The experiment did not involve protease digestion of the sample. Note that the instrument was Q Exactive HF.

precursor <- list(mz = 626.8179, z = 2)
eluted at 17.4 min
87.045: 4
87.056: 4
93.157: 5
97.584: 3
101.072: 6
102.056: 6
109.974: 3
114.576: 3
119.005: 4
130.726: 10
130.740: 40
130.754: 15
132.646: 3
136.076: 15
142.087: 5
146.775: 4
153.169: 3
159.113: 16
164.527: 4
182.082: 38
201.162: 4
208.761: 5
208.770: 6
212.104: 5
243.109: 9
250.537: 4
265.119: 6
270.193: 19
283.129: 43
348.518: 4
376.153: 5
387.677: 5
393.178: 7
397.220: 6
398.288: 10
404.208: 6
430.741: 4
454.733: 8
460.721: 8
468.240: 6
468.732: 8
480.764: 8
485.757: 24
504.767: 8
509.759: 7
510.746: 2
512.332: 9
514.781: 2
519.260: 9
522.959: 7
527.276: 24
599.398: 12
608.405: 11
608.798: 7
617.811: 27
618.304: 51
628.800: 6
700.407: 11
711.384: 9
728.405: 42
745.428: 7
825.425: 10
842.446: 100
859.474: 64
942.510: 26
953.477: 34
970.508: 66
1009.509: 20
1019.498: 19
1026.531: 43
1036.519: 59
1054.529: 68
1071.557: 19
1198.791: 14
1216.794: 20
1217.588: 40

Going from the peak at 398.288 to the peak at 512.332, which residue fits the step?
The step is 114.044; asparagine (N) has residue mass 114.043 and matches it.

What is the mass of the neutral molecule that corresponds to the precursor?
(m/z − 1.00728) × 2 = 1251.621 Da.

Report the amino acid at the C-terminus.
Tyrosine, symbol Y.

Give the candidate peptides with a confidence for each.
RLKNSENQTY
Est. probability: 99%
Lower-ranked matches: n/a

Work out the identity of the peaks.
87.056 = imm(N), 101.072 = imm(Q), 102.056 = imm(E), 136.076 = imm(Y), 182.082 = y1+, 243.109 = internal NQ, 265.119 = y2-H2O+, 270.193 = b2+, 283.129 = y2+, 393.178 = y3-H2O+, 398.288 = b3+, 485.757 = b8++, 512.332 = b4+, 527.276 = b9-H2O++, 617.811 = prec-H2O++, 618.304 = prec-NH3++, 700.407 = a6+, 711.384 = b6-NH3+, 728.405 = b6+, 825.425 = b7-NH3+, 842.446 = b7+, 942.510 = a8+, 953.477 = b8-NH3+, 970.508 = b8+, 1054.529 = b9-NH3+, 1071.557 = b9+